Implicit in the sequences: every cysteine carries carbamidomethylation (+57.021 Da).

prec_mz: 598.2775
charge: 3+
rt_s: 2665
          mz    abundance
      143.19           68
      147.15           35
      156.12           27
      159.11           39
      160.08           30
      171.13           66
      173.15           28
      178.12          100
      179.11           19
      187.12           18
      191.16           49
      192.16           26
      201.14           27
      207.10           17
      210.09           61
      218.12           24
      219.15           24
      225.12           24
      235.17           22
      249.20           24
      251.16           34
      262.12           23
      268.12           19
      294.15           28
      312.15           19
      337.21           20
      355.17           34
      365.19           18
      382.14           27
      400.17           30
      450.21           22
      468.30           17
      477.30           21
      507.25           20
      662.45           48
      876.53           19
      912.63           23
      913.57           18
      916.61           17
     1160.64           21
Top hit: VAEFSVDENGHMSATAK
Assignment confidence: 90%
Modifications: none; Formula: C75H117N21O28S; Calculated monoisotopic mass: 1791.8098 Da; Precursor mass error: +0.5 ppm; Matched intensity: 23%; Bonds covered: 6 of 16; Specificity: one end was not made by the enzyme
Assignments: a2 at 143.19, y1 at 147.15, b2 at 171.13, y2-NH3 at 201.14, y2 at 218.12, y5 at 477.30, y9 at 916.61, y11 at 1160.64

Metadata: The digesting enzyme was trypsin. Ion dissociation was performed by HCD. Fragment m/z values are accurate only to about 0.5.